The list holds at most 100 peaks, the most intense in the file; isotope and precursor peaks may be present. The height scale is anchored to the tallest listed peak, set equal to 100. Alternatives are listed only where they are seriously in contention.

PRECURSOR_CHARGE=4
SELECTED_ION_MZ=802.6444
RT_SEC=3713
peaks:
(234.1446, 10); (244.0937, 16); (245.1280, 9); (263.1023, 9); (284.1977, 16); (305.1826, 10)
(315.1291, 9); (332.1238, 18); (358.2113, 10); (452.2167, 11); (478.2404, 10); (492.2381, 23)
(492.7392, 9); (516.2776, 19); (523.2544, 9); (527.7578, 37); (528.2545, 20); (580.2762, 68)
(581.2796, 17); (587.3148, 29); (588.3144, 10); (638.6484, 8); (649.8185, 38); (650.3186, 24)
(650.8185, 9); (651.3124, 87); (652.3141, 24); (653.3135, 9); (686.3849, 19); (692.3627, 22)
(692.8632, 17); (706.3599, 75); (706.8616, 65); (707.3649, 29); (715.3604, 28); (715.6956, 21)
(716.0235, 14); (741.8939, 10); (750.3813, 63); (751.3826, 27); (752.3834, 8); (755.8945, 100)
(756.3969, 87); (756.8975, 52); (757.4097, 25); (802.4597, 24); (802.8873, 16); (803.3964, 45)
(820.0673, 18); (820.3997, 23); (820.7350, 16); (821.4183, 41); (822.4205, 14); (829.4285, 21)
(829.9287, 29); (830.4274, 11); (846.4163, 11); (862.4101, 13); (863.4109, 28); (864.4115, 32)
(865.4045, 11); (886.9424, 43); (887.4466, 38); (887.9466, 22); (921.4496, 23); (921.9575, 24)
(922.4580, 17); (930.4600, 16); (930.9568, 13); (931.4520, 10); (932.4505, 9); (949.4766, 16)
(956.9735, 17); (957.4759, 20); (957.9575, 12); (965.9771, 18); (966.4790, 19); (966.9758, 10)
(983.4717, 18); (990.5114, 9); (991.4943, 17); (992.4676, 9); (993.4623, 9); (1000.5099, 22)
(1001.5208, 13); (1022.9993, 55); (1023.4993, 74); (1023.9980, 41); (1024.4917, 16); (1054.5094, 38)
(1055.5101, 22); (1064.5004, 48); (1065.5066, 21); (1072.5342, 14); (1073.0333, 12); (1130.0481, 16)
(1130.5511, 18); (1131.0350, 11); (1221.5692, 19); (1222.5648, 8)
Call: RVSM[Oxidation]ELGGHAPFIVFDSANVDQAVAGAM[Oxidation]ASK
Confidence in the match: very strong, 99%
Modifications: oxidation on M4 and oxidation on M28 | Chemical formula: C138H219N39O45S2 | Calculated monoisotopic mass: 3206.5489 Da | Explained intensity: 84% | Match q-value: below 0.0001 | Source protein: Succinate-semialdehyde dehydrogenase (ALDH5A1, A0AAA9TXM1) | Protein positions: 293-323 | Precursor neutral mass: 3206.548 Da
Peak labels: 234.1446 (y2+) | 305.1826 (y3+) | 452.2167 (y4+) | 523.2544 (y5+) | 580.2762 (y6+) | 651.3124 (y7+) | 750.3813 (y8+) | 821.4183 (y9+) | 949.4766 (y10+) | 1064.5004 (y11+) | 846.4163 (b8+) | 983.4717 (b9+) | 492.2381 (b9++) | 1054.5094 (b10+) | 527.7578 (b10++) | 649.8185 (b12++) | 706.3599 (b13++) | 755.8945 (b14++) | 829.4285 (b15++) | 886.9424 (b16++) | 930.4600 (b17++) | 965.9771 (b18++) | 1022.9993 (b19++) | 1072.5342 (b20++) | 715.3604 (b20+++) | 1130.0481 (b21++) | 820.0673 (b23+++) | 516.2776 (y6-CH4SO+) | 587.3148 (y7-CH4SO+) | 686.3849 (y8-CH4SO+) | 1000.5099 (y11-CH4SO+) | 990.5114 (b10-CH4SO+) | 921.4496 (b17-H2O++) | 956.9735 (b18-H2O++) | 244.0937 (internal DQ) | 245.1280 (internal PF) | 263.1023 (internal FD) | 315.1291 (internal DQA) | 358.2113 (internal PFI) | 492.7392 (b9++ isotope) | 528.2545 (b10++ isotope) | 581.2796 (y6+ isotope) | 588.3144 (y7-CH4SO+ isotope) | 650.3186 (b12++ isotope) | 650.8185 (b12++ 2nd isotope) | 652.3141 (y7+ isotope) | 653.3135 (y7+ 2nd isotope) | 706.8616 (b13++ isotope) | 707.3649 (b13++ 2nd isotope) | 715.6956 (b20+++ isotope) | 716.0235 (b20+++ 2nd isotope) | 751.3826 (y8+ isotope) | 752.3834 (y8+ 2nd isotope) | 756.3969 (b14++ isotope) | 756.8975 (b14++ 2nd isotope) | 820.3997 (b23+++ isotope) | 820.7350 (b23+++ 2nd isotope) | 822.4205 (y9+ isotope) | 829.9287 (b15++ isotope) | 830.4274 (b15++ 2nd isotope) | 887.4466 (b16++ isotope) | 887.9466 (b16++ 2nd isotope) | 921.9575 (b17-H2O++ isotope) | 922.4580 (b17-H2O++ 2nd isotope) | 930.9568 (b17++ isotope) | 931.4520 (b17++ 2nd isotope) | 957.4759 (b18-H2O++ isotope) | 966.4790 (b18++ isotope) | 966.9758 (b18++ 2nd isotope) | 1001.5208 (y11-CH4SO+ isotope) | 1023.4993 (b19++ isotope) | 1023.9980 (b19++ 2nd isotope) | 1024.4917 (b19++ 3rd isotope) | 1055.5101 (b10+ isotope) | 1065.5066 (y11+ isotope) | 1073.0333 (b20++ isotope) | 1130.5511 (b21++ isotope)

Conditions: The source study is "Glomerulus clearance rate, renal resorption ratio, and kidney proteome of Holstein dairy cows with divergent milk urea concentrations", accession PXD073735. In terms of species, the sample is from Bos taurus. The sample: strain: German Holstein; material: kidney cortex and medulla; medium: total mixed ration, 15% crude protein. Protein cleavage by trypsin. Acquired on Q Exactive HF.